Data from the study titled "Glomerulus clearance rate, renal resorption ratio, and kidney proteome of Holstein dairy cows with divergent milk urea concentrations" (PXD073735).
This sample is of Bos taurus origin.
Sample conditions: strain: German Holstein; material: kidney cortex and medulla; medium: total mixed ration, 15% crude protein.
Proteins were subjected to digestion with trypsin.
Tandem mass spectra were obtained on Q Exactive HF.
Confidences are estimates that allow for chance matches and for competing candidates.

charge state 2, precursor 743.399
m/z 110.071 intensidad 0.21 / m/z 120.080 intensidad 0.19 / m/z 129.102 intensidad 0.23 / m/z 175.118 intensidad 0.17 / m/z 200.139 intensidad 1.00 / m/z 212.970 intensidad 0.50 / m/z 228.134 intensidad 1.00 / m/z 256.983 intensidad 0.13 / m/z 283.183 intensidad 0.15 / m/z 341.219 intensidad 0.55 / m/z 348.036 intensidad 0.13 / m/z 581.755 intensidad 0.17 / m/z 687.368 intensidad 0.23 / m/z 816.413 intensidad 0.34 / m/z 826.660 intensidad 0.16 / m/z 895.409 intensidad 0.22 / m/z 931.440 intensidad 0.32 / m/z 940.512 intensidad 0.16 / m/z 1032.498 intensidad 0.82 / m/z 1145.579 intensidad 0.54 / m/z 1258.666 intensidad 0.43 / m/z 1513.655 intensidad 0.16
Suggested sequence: NILLTN[Deamidated]EQLEAAR
P(correct): 0.98
Mods: deamidation on N6 | Elemental formula: C63H108N18O23 | Calculated monoisotopic mass: 1484.7835 Da | Measured neutral mass: 1484.783 Da | Order not fixed by the main ion series: N1-I2, Q8-A12
Peak annotations: y1 (175.118); y6 (687.368); y7 (816.413); y8 (931.440); y9 (1032.498); y10 (1145.579); y11 (1258.666); b2 (228.134); b3 (341.219); a2 (200.139)